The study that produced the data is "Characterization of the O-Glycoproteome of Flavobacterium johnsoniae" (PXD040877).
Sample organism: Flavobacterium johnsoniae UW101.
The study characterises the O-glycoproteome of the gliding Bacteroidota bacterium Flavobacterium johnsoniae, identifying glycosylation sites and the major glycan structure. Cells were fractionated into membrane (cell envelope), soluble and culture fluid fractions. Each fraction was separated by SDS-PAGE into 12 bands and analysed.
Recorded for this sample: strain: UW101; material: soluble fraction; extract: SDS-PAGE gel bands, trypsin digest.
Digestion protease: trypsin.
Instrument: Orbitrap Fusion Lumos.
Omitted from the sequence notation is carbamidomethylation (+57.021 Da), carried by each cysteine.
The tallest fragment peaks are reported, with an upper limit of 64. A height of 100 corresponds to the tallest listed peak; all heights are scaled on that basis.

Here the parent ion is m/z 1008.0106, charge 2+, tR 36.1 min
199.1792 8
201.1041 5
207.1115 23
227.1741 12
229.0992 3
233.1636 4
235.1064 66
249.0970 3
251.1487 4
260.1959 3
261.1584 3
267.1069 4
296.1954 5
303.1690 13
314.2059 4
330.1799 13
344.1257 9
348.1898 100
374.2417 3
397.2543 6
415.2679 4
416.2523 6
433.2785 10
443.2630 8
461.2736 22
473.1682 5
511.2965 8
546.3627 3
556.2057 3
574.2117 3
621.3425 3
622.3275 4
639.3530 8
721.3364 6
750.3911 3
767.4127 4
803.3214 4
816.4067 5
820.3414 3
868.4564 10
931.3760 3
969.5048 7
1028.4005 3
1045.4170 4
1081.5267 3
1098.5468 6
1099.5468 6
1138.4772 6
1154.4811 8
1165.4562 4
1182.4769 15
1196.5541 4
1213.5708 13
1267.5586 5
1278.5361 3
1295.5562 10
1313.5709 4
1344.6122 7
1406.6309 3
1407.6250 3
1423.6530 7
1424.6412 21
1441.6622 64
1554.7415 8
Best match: SFILLPMDETTQQNHLK (99%)
Molecular formula: C89H143N23O28S
Calculated monoisotopic mass: 2014.0194 Da
Precursor mass error: -6.3 ppm
Explained intensity: 80%
Protein: Asparagine synthetase B (Fjoh_0035, A5FNZ7)
Protein positions: 20-36
Species: Flavobacterium johnsoniae
Neutral mass: 2014.007 Da
Explained peaks:
199.1792  int(IL-CO)
201.1041  int(PM-CO)
207.1115  a2
227.1741  int(IL)
229.0992  int(PM)
233.1636  int(FI-CO)
235.1064  b2
251.1487  int(HL)
260.1959  y2
261.1584  int(FI)
330.1799  b3-H2O
344.1257  int(PMD)
348.1898  b3
374.2417  int(FIL)
397.2543  y3
433.2785  a4
443.2630  b4-H2O
461.2736  b4
473.1682  int(PMDE)
511.2965  y4
574.2117  int(PMDET)
622.3275  y5-NH3
639.3530  y5
721.3364  y12++
750.3911  y6-NH3
767.4127  y6
868.4564  y7
969.5048  y8
1081.5267  y9-NH3
1098.5468  y9
1099.5468  y9 13C
1196.5541  y10-NH3
1213.5708  y10
1344.6122  y11
1423.6530  y12-H2O
1424.6412  y12-NH3
1441.6622  y12
1554.7415  y13